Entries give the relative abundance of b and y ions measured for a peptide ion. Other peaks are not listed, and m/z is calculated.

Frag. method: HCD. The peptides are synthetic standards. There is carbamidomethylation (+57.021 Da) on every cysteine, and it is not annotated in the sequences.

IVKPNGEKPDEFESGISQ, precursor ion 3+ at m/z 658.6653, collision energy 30
147.076	62	y1
213.160	2	b2
234.108	100	y2
341.255	11	b3
347.193	2	y3
433.758	1	b8^2
491.246	2	y5
539.798	3	b10^2
604.320	11	b11^2
677.854	8	b12^2
738.414	2	b7
742.375	7	b13^2
785.891	5	b14^2
814.402	19	b15^2
866.509	7	b8
870.944	6	b16^2
914.460	3	b17^2
1078.589	1	b10
1207.632	2	b11
1354.700	1	b12

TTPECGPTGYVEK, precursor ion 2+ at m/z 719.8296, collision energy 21
203.103	5	b2
618.782	100	y11^2
669.306	1	y12^2
850.430	2	y8
1010.461	2	y9
1236.557	5	y11

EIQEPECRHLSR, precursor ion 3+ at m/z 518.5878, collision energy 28
175.119	2	y1
243.134	5	b2
371.193	2	b3
414.716	7	y6^2
479.238	4	y7^2
527.764	100	y8^2
592.285	47	y9^2
656.315	70	y10^2
712.857	2	y11^2

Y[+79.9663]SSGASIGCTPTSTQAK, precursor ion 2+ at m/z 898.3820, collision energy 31
147.113	3	y1
218.150	4	y2
331.069	10	b2
346.208	4	y3
418.101	4	b3
447.256	7	y4
475.122	4	b4
534.288	8	y5
546.160	8	b5
625.806	1	y12^2
633.192	4	b6
635.336	2	y6
732.389	50	y7
746.276	2	b7
833.436	20	y8
993.467	15	y9
1050.488	100	y10
1163.573	24	y11
1250.604	33	y12
1321.642	5	y13
1378.663	5	y14

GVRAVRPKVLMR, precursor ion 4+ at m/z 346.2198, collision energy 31
157.097	3	b2
175.119	34	y1
210.125	2	y3^2
246.157	2	b7^3
259.660	1	y4^2
288.856	2	b8^3
306.159	65	y2
313.198	4	b3
320.206	15	b6^2
321.879	11	b9^3
359.573	1	b10^3
368.732	5	b7^2
372.233	2	y6^2
403.253	1	b11^3
409.261	8	y10^3
419.243	72	y3
432.780	100	b8^2
442.283	6	y11^3
482.314	9	b9^2
483.304	3	b5
518.312	8	y4
535.337	3	y9^2
639.405	1	b6
646.407	1	y5

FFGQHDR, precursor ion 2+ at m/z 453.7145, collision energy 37
175.119	61	y1
290.146	16	y2
295.144	7	b2
306.646	13	y5^2
352.166	1	b3
380.180	12	y6^2
427.205	29	y3
555.263	9	y4
612.285	100	y5
759.353	34	y6

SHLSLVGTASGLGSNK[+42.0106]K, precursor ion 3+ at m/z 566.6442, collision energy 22
147.113	6	y1
225.098	3	b2
344.703	7	y6^2
398.222	5	b8^2
416.730	17	y8^2
431.261	5	y3
433.740	10	b9^2
477.256	13	b10^2
505.767	5	b11^2
518.293	20	y4
538.298	6	b5
562.309	14	b12^2
575.315	100	y5
590.820	6	b13^2
637.367	5	b6
688.399	19	y6
694.388	7	b7
745.420	28	y7
776.410	4	b16^2
795.436	6	b8
832.452	32	y8
866.473	11	b9
953.505	6	b10
1010.527	26	b11

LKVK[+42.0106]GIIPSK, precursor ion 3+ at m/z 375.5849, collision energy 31
147.113	22	y1
166.102	8	y3^2
222.644	1	y4^2
234.145	46	y2
242.186	10	b2
284.694	2	b5^2
331.198	100	y3
341.255	3	b3
444.282	16	y4
506.332	5	y9^2
511.360	8	b4
568.382	28	b5
614.387	5	y6
681.466	32	b6
784.493	2	y7

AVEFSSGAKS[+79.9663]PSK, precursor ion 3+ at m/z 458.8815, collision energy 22
147.113	2	y1
171.113	22	b2
300.155	2	b3
331.198	5	y3
421.194	2	y8^2
464.710	8	y9^2
538.245	23	y10^2
602.766	100	y11^2
626.291	1	y5
652.300	9	y12^2
754.349	2	y7
841.382	2	y8
928.414	4	y9